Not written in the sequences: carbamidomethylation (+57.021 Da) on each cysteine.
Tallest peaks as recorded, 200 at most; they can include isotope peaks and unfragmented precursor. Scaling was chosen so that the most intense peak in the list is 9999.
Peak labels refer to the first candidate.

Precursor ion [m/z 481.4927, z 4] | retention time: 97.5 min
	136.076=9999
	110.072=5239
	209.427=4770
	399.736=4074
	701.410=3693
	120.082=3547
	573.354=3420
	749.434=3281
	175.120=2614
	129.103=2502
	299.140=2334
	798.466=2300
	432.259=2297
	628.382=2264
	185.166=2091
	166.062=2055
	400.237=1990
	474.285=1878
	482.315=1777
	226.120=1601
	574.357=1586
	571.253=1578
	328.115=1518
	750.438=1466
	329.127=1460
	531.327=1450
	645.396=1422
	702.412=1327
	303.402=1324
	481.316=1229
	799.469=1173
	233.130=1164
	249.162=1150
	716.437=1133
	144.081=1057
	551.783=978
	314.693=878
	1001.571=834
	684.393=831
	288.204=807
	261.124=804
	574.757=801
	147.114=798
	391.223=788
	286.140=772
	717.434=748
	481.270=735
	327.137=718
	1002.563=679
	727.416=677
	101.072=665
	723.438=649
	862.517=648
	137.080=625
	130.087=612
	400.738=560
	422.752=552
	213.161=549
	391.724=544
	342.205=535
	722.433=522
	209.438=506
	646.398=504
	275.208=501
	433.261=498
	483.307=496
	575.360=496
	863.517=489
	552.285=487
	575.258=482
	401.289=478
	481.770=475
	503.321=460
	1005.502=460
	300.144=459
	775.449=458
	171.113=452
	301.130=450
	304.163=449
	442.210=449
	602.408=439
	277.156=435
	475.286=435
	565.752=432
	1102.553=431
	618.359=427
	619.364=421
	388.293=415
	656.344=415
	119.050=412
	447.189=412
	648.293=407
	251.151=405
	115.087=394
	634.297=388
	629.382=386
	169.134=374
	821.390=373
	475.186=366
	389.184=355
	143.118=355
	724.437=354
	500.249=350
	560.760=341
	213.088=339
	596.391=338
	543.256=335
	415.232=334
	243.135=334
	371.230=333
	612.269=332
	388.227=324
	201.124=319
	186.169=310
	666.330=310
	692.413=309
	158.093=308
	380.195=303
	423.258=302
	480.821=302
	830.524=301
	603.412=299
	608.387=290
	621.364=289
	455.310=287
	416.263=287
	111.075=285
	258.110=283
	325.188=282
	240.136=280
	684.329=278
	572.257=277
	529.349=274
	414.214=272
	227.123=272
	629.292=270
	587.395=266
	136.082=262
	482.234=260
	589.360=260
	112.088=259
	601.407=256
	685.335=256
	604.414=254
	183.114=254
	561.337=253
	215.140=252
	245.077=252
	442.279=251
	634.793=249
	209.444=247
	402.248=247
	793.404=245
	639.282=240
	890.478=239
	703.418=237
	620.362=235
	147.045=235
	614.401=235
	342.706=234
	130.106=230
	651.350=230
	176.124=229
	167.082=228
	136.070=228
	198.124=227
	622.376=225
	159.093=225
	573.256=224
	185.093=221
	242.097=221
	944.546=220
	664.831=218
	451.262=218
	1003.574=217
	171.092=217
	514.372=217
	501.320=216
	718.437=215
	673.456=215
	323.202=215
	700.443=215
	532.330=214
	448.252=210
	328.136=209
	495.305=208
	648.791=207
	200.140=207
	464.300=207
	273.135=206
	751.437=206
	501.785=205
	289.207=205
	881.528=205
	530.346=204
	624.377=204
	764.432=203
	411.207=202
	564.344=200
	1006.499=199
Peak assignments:
110.072	Imm-H
111.075	Imm-H+i
112.088	Imm-R-NH3
120.082	Imm-F
136.076	Imm-Y
137.080	Imm-Y+i
158.093	y1-NH3
166.062	b1
175.120	y1
176.124	y1+i
301.130	a2
304.163	y2
314.693	y5²⁺
328.115	int(PDD)
329.127	b2
380.195	int(ELH)
388.227	y6²⁺
414.214	a3
415.232	y3-NH3
432.259	y3
433.261	y3+i
442.210	b3
475.186	int(PDDF)
531.327	y4
532.330	y4+i
543.256	a4
551.783	y9²⁺
552.285	y9²⁺+i
565.752	b9-H2O²⁺
571.253	b4
572.257	b4+i
574.757	b9²⁺
575.258	b9²⁺+i
628.382	y5
629.382	y5+i
639.282	b10-H2O²⁺
648.293	b10²⁺
648.791	b10²⁺+i
666.330	b5-H2O
775.449	y6
793.404	a6
821.390	b6
890.478	y7
1005.502	y8
1006.499	y8+i
1102.553	y9
Likeliest peptide: [+27.9949]-HYIELHPDDFPVKER
Confidence in the match: fairly confident
Modifications: formylation on the N-terminus
Elemental formula: C88H127N23O26
Precursor mass error: +4.9 ppm
Bonds covered: 13 of 14
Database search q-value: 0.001
Protein match: NADH dehydrogenase [ubiquinone] 1 subunit C2 (ND-B14.5B, Q9VQM2)
Protein positions: 88-102
Measured neutral mass: 1921.942 Da
Order not fixed by the main ion series: L5-H6

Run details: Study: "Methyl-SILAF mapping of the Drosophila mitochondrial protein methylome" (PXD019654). Taxon: Drosophila melanogaster. Protease: trypsin. Fragmented using HCD.